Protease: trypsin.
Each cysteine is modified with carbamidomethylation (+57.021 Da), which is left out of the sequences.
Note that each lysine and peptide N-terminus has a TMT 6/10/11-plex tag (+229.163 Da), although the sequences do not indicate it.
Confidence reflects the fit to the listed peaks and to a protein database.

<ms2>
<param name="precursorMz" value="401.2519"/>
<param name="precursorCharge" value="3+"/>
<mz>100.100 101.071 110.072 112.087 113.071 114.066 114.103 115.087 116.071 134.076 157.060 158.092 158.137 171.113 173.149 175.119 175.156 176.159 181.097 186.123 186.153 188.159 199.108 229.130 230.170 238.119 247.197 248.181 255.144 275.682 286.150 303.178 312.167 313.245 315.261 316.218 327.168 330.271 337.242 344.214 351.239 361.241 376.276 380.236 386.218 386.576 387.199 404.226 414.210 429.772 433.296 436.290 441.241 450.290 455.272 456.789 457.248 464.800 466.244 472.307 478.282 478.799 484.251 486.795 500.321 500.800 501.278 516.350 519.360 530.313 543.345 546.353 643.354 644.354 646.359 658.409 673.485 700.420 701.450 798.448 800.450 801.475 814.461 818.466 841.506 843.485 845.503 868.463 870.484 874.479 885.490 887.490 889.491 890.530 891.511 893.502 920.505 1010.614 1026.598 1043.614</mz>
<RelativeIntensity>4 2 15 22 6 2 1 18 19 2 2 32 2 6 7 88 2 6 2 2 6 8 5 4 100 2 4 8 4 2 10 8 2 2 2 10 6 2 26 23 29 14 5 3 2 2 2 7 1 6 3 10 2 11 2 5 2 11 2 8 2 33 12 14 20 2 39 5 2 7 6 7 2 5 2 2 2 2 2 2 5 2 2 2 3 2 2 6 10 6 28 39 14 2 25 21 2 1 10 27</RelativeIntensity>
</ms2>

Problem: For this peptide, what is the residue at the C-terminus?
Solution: R (arginine).

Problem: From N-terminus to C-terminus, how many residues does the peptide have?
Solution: 7 residues.

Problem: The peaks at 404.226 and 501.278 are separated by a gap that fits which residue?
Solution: The residue matching the gap of 97.052 is proline (P), residue mass 97.053.

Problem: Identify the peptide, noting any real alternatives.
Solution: NKPTGAR (confidence 99%)

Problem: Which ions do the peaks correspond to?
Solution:
m/z 112.09: imm. R-NH3
m/z 158.09: y1-NH3
m/z 175.12: y1
m/z 229.13: y2-NH3
m/z 230.17: cleaved tag
m/z 286.15: y3-NH3
m/z 303.18: y3
m/z 316.22: a1
m/z 327.17: int PTGA
m/z 344.21: b1
m/z 351.24: b2^2
m/z 386.22: y4-H2O
m/z 387.20: y4-NH3
m/z 404.23: y4
m/z 429.77: y6^2
m/z 450.29: b4^2
m/z 478.80: b5^2
m/z 484.25: y5-NH3
m/z 501.28: y5
m/z 841.51: y6-NH3

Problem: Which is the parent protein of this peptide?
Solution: Mitotic checkpoint serine/threonine-protein kinase BUB1 (BUB1, O43683), residues 545 to 551.